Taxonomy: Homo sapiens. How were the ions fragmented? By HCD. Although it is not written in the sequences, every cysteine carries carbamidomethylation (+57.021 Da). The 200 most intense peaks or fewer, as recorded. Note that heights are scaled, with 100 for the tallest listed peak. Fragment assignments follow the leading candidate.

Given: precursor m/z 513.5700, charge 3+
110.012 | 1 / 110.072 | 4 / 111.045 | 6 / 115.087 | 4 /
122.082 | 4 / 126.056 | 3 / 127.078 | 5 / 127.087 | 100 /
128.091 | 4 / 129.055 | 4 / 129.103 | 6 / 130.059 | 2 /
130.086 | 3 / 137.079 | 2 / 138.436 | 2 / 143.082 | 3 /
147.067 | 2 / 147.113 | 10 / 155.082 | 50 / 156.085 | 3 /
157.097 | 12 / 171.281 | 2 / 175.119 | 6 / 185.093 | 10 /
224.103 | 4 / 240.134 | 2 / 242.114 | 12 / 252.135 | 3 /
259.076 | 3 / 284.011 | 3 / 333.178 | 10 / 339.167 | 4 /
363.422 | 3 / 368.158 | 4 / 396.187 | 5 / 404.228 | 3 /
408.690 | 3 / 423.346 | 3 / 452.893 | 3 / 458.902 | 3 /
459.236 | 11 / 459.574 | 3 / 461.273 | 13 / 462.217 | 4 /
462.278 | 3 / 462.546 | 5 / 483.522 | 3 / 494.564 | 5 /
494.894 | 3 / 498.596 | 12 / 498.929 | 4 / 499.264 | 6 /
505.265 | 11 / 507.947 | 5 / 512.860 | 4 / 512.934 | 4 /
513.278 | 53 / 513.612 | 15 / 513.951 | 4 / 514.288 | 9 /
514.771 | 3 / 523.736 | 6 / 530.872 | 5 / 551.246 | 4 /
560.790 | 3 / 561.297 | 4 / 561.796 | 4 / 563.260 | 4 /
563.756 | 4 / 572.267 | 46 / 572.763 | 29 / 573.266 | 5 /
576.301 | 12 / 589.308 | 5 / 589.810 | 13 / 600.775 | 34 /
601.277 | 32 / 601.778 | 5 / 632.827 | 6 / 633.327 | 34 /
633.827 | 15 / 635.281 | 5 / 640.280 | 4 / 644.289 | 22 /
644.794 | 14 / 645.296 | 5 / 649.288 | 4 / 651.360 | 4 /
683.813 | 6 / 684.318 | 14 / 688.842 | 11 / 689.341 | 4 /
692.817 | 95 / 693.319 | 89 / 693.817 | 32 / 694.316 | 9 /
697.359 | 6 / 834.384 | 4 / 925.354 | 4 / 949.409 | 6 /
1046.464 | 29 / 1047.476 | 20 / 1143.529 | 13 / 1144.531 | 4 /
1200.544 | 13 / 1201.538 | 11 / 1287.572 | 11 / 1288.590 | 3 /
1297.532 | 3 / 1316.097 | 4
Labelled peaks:
127.087 a2
128.091 a2 iso1
129.103 y1-H2O
130.086 y1-NH3
147.113 y1
155.082 b2
156.085 b2 iso1
157.097 internal PS-CO
185.093 internal PS
224.103 internal PSG-H2O
242.114 internal PSG
252.135 b3
333.178 y3
339.167 b4
396.187 b5
408.690 y7-H2O²⁺
461.273 y4
462.278 y4 iso1
494.564 y14³⁺
494.894 y14³⁺ iso1
523.736 y9²⁺
551.246 internal PSGPPD
563.260 y10-H2O²⁺
572.267 y10²⁺
572.763 y10²⁺ iso1
573.266 y10²⁺ iso2
576.301 y5
600.775 y11²⁺
601.277 y11²⁺ iso1
601.778 y11²⁺ iso2
635.281 y12-H2O²⁺
644.289 y12²⁺
644.794 y12²⁺ iso1
645.296 y12²⁺ iso2
683.813 y13-H2O²⁺
692.817 y13²⁺
693.319 y13²⁺ iso1
693.817 y13²⁺ iso2
694.316 y13²⁺ iso3
834.384 y7
949.409 y8
1046.464 y9
1047.476 y9 iso1
1143.529 y10
1144.531 y10 iso1
1200.544 y11
1201.538 y11 iso1
1287.572 y12
ID: GPPSGPPDEEDKGEK (strong, 90%)
Formula: C64H99N17O27; Bond coverage: 12 of 14; Protein: Complement component C1q receptor (CD93, Q9NPY3); Observed mass: 1537.688 Da; Order not fixed by the main ion series: G13-E14